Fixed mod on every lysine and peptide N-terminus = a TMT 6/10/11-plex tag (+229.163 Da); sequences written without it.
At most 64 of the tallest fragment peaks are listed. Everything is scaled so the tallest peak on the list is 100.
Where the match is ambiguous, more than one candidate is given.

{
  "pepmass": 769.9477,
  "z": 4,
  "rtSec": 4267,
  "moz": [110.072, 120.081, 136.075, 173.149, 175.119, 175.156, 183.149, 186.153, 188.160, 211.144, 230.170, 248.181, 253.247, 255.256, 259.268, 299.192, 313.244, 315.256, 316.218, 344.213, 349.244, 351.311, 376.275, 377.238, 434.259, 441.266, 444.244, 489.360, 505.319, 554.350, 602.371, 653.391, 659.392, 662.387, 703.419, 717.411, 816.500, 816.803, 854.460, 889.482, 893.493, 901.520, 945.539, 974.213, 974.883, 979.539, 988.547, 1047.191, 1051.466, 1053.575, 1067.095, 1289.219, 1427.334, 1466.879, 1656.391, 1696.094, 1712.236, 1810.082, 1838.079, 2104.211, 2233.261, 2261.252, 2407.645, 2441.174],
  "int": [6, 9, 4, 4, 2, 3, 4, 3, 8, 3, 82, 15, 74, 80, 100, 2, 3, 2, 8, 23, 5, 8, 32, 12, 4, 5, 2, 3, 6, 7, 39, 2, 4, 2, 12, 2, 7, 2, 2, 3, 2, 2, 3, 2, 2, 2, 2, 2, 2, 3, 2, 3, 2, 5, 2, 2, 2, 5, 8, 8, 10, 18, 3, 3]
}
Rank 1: NPIYSN[Deamidated]KFGKFFEITPEK
Confidence in the match: possible
Other possibilities: NPIYSNKFGKFFEITPEK via the M+1 peak [unlikely]
Fragment ions for the leading candidate:
376.275 → y1
505.319 → y2
602.371 → y3
703.419 → y4
816.500 → y5
945.539 → y6
344.213 → b1
441.266 → b2
554.350 → b3
717.411 → b4
1838.079 → b10
662.387 → b11³⁺
2261.252 → b13
316.218 → a1
1810.082 → a10
2233.261 → a13
120.081 → imm(F)
136.075 → imm(Y)
230.170 → whole tag

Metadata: The sample analysed here came from Lathyrus oleraceus subsp. oleraceus. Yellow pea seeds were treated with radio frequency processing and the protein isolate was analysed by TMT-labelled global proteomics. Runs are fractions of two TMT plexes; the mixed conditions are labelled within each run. Conditions of this sample: material: seed protein isolate. Proteolytic enzyme: trypsin. Measurements were performed with Q Exactive as the instrument.